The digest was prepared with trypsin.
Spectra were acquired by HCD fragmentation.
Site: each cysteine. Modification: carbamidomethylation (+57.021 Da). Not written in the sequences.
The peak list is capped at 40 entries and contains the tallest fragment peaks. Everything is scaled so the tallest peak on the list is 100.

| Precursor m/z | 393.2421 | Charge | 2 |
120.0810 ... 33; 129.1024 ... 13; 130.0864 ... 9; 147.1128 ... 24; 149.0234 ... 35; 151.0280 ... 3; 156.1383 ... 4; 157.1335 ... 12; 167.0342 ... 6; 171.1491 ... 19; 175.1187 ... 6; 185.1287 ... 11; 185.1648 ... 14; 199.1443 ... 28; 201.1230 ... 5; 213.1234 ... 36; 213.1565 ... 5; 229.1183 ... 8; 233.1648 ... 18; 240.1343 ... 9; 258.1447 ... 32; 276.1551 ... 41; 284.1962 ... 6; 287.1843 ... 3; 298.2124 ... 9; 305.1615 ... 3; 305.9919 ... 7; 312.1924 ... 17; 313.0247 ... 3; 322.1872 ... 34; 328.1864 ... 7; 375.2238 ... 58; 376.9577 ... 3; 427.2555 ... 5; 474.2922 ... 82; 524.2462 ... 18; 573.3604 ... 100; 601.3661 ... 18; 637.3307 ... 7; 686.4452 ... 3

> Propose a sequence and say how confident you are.
1. [Acetyl]-GIVVVEK: 0.99

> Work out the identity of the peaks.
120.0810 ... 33 [unknown]; 129.1024 ... 13 [y1-H2O]; 130.0864 ... 9 [y1-NH3]; 147.1128 ... 24 [y1]; 149.0234 ... 35 [unknown]; 151.0280 ... 3 [unknown]; 156.1383 ... 4 [unknown]; 157.1335 ... 12 [unknown]; 167.0342 ... 6 [unknown]; 171.1491 ... 19 [VV-CO internal]; 175.1187 ... 6 [unknown]; 185.1287 ... 11 [a2]; 185.1648 ... 14 [unknown]; 199.1443 ... 28 [VV internal]; 201.1230 ... 5 [VE-CO internal]; 213.1234 ... 36 [b2]; 213.1565 ... 5 [unknown]; 229.1183 ... 8 [VE internal]; 233.1648 ... 18 [unknown]; 240.1343 ... 9 [unknown]; 258.1447 ... 32 [y2-H2O]; 276.1551 ... 41 [y2]; 284.1962 ... 6 [a3]; 287.1843 ... 3 [y5++]; 298.2124 ... 9 [VVV internal]; 305.1615 ... 3 [unknown]; 305.9919 ... 7 [unknown]; 312.1924 ... 17 [b3]; 313.0247 ... 3 [unknown]; 322.1872 ... 34 [unknown]; 328.1864 ... 7 [VVE internal]; 375.2238 ... 58 [y3]; 376.9577 ... 3 [unknown]; 427.2555 ... 5 [VVVE internal]; 474.2922 ... 82 [y4]; 524.2462 ... 18 [unknown]; 573.3604 ... 100 [y5]; 601.3661 ... 18 [unknown]; 637.3307 ... 7 [unknown]; 686.4452 ... 3 [y6]

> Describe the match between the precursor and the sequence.
Error +0.2 ppm vs. calculated m/z 393.2420.